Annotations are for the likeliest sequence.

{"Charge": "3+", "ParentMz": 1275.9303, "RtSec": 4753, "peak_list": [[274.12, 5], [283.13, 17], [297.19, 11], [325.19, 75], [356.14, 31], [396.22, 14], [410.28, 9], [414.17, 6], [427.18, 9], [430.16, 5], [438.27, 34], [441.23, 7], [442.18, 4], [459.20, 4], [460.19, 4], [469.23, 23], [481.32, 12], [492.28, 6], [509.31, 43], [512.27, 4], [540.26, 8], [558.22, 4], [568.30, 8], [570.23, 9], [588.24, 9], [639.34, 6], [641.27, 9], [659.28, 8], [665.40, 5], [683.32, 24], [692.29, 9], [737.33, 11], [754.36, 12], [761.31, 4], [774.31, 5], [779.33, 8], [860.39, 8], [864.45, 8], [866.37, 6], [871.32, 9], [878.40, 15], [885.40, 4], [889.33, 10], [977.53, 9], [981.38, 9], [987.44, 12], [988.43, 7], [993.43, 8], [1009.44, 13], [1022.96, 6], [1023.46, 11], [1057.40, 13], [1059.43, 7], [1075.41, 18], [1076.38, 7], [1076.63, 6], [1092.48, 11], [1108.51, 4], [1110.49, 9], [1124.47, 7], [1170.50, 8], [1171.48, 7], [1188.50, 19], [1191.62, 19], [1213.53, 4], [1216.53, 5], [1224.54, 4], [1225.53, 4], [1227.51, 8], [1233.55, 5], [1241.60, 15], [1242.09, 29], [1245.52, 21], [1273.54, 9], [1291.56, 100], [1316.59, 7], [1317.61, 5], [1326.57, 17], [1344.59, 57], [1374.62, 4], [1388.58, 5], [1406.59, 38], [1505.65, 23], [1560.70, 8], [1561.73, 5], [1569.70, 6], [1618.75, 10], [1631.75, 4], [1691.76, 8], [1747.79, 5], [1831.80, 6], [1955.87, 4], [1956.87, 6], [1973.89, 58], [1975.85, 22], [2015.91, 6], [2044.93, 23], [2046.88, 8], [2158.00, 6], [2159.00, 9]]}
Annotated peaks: {"y2 +TY": 283.13, "y3 +M": 414.17, "y6 +HSV": 737.33, "y7 +E": 866.37, "y11": 1291.56, "y12 +D": 1406.59, "y13 +V": 1505.65, "y14 +I": 1618.75, "y15 +E": 1747.79, "y17 +PE": 1973.89, "y17 2+": 987.44, "y18 +A": 2044.93, "y18 2+": 1022.96, "y19 +I": 2158.00, "y22 2+ +PQV": 1241.60, "b4": 460.19, "b5 +Q": 588.24, "b6 +A": 659.28, "b7 +D": 774.31, "b8 +D": 889.33, "b9 +W": 1075.41, "b10 +L": 1188.50, "b11 +G": 1245.52, "b12 +V": 1344.59, "b14 +PQ": 1569.70, "y11-H2O": 1273.54, "y12-H2O": 1388.58, "y17-H2O": 1955.87, "b4-H2O": 442.18, "b5-H2O": 570.23, "b6-H2O": 641.27, "b8-H2O": 871.32, "b9-H2O": 1057.40, "b10-H2O": 1170.50, "b10-NH3": 1171.48, "b11-H2O": 1227.51, "b12-H2O": 1326.57, "a12": 1316.59, "internal VPQ": 325.19, "internal PEE": 356.14, "internal APEE": 427.18, "internal QADD": 430.16, "internal PQVI": 438.27, "internal AMQQ": 459.20, "internal PEEI": 469.23, "internal PQVIA": 509.31, "internal PEEIVD": 683.32, "internal PNVDEH": 692.29, "y18 2+ isotope": 1023.46, "y22 2+ isotope": 1242.09, "y17-H2O isotope": 1956.87, "y19 isotope": 2159.00}
Likeliest peptide: EAMQQADDWLGVPQVIAPEEIVDPNVDEHSVMTY
Probability: 99%
Also possible: none in contention
Modified residues: none; Monoisotopic mass: 3824.7550 Da; Error: +3.7 ppm; Backbone bonds with an ion: 22 of 33

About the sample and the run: The sample was taken from Homo sapiens. Sample details: strain: HCA2-hTert; material: primary fibroblasts; genotype: ATG7 knockout; treatment: heavy SILAC labeling (13C6 Arg, 13C6 Lys); time: 2 days of labeling; medium: SILAC MEM with 15% dialyzed FBS; setting: confluent quiescent culture. How were the ions fragmented? By HCD.